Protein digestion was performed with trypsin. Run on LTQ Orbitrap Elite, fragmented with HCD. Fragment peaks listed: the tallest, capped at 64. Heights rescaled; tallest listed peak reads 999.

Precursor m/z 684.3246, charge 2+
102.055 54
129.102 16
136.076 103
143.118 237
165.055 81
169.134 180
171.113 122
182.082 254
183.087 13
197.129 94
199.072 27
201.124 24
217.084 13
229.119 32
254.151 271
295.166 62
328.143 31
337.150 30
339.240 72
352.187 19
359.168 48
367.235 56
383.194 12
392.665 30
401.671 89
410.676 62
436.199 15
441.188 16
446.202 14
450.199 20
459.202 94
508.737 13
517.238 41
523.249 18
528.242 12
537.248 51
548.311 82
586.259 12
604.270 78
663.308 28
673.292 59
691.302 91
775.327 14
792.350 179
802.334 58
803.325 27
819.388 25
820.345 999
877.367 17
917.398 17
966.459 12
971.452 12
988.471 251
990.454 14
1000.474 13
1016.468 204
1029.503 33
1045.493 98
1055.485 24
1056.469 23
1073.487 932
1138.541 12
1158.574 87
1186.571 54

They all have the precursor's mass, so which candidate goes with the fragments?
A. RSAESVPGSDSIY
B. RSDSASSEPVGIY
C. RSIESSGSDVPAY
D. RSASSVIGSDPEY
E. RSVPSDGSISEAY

Answer: B

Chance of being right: 0.99
Ions assigned: E immonium 102.055, Y immonium 136.076, internal-GI-CO 143.118, internal-PV-CO 169.134, internal-GI 171.113, y1 182.082, y1 isotope 183.087, internal-PV 197.129, internal-SE-H2O 199.072, internal-SE 217.084, internal-PVG 254.151, y2 295.166, b7-H2O^2 337.150, y3 352.187, b3 359.168, internal-PVGI 367.235, internal-EPVG 383.194, b8-H2O^2 401.671, b8^2 410.676, b4 446.202, b9-H2O^2 450.199, b9^2 459.202, b10^2 508.737, b5 517.238, b11-H2O^2 528.242, b11^2 537.248, y5 548.311, b6-H2O 586.259, b6 604.270, a7 663.308, b7-H2O 673.292, b7 691.302, a8 792.350, b8-H2O 802.334, b8-NH3 803.325, b8 820.345, b9 917.398, a10 988.471, b10 1016.468, a11 1045.493, b11-H2O 1055.485, b11-NH3 1056.469, b11 1073.487, a12 1158.574, b12 1186.571